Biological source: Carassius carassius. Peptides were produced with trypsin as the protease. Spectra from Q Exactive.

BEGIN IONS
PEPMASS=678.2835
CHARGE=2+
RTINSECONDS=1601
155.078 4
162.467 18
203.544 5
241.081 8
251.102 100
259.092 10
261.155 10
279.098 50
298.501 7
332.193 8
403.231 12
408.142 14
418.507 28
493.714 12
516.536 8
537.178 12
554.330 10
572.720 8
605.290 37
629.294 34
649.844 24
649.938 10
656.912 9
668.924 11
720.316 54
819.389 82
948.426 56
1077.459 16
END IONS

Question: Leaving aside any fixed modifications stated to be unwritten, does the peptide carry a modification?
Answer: None.

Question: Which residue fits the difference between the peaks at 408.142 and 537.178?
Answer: The interval measures 129.036 and matches glutamate (E), residue mass 129.043.

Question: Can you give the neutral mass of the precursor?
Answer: Taking the proton mass 1.00728 off the m/z and then multiplying by 2 gives 1354.552 Da.

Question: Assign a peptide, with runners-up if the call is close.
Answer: DYEEVDSDAANK
Probability correct: 99%

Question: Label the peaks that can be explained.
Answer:
mz,ion
241.081,EE-H2O internal
251.102,a2
259.092,EE internal
261.155,y2
279.098,b2
332.193,y3
403.231,y4
408.142,b3
537.178,b4
605.290,y6
720.316,y7
819.389,y8
948.426,y9
1077.459,y10

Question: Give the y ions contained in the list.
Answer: y2, y3, y4, y6, y7, y8, y9 and y10.

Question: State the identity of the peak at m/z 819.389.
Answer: m/z 819.389 represents y8, namely the last 8 residues (VDSDAANK), charge 1+.

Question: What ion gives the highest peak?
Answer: That peak, m/z 251.102, is a2: the first 2 residues (DY), charge 1+, minus CO.

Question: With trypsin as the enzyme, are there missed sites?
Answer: There are none.